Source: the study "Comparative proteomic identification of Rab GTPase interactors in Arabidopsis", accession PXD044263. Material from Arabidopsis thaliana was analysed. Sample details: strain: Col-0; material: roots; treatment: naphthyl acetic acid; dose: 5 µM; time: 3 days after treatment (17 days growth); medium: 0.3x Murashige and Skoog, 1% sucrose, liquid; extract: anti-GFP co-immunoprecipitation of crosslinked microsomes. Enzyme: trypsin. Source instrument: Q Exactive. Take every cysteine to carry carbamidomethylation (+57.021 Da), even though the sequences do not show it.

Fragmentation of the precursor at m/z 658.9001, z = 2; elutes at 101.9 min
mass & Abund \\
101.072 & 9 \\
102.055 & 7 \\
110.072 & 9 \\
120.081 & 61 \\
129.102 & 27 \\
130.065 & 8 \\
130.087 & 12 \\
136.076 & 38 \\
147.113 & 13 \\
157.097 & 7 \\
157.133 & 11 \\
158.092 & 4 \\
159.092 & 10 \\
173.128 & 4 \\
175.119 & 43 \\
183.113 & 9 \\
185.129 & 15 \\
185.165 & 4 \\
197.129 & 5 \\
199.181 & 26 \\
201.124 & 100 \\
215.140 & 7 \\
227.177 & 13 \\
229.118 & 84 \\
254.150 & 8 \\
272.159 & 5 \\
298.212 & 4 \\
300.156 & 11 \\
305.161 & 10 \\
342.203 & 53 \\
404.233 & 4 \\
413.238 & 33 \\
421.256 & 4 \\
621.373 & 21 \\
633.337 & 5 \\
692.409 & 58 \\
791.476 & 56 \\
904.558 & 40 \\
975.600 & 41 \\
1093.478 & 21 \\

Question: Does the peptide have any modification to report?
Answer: No, nothing to report.

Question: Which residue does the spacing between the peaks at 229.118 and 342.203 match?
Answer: The step is 113.085; leucine or isoleucine (L/I) has residue mass 113.084 and matches it.

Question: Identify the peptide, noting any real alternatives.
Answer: DLLALVATVVFR
P(correct): 99%

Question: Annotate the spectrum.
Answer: 120.081 immonium F; 157.133 int LA-CO; 158.092 y(1)-NH3; 175.119 y(1); 185.129 int LA; 199.181 int LL-CO; 201.124 a(2); 227.177 int LL; 229.118 b(2); 254.150 int VAT-H2O; 272.159 int VAT; 298.212 int LLA; 305.161 y(2)-NH3; 342.203 b(3); 404.233 y(3)-NH3; 413.238 b(4); 421.256 y(3); 621.373 y(5); 692.409 y(6); 791.476 y(7); 904.558 y(8); 975.600 y(9)

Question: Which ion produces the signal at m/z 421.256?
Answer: Peak at m/z 421.256, assigned y(3): the last 3 residues (VFR), charge 1+.

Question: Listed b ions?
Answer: b2, b3 and b4.

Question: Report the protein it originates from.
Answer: ABC transporter D family member 1 (ABCD1, Q94FB9), residues 108 to 119; number of other genes with the same peptide: 3.